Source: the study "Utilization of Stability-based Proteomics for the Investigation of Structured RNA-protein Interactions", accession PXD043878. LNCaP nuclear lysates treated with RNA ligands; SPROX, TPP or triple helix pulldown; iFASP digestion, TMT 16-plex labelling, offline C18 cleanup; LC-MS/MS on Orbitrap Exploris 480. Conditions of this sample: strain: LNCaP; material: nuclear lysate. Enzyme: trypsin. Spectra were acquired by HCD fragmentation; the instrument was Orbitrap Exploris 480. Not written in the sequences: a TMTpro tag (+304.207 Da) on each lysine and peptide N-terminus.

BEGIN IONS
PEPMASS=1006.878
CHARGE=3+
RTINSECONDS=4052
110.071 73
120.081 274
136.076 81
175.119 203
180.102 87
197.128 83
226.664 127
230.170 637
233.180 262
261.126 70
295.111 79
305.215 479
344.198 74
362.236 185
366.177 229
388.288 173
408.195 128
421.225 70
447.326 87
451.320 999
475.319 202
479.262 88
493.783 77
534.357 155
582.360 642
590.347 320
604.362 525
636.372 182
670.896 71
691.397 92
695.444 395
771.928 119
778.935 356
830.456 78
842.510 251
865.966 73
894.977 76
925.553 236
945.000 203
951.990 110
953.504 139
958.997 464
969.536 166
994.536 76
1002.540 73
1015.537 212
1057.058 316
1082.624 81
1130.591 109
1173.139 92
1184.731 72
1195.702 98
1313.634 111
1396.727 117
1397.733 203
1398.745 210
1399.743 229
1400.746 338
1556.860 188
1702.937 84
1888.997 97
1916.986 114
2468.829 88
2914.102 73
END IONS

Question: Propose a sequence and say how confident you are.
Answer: GLEPERIIGATDSSGELM[Oxidation]FLMK
Assignment confidence: 99%

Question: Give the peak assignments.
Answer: 120.08 [imm. F], 261.13 [int. LM[Oxidation]], 295.11 [int. M[Oxidation]F], 305.22 [whole tag], 362.24 [b1], 408.20 [int. LM[Oxidation]F], 447.33 [a2], 451.32 [y1], 475.32 [b2], 493.78 [b6^2], 582.36 [y2], 604.36 [b3], 670.90 [b10^2], 695.44 [y3], 778.94 [b12^2], 830.46 [b5], 842.51 [y4], 865.97 [b14^2], 925.55 [y5-CH4SO], 959.00 [b16^2], 969.54 [b6-NH3], 1015.54 [b17^2], 1082.62 [b7-NH3], 1195.70 [b8-NH3], 1556.86 [b12], 1889.00 [a16], 1916.99 [b16]

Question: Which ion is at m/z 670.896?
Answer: The identity of the m/z 670.896 peak is b10^2: the first 10 residues (GLEPERIIGA), charge 2+.

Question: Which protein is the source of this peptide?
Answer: Chromobox protein homolog 1 (CBX1, P83916), residues 116 to 137.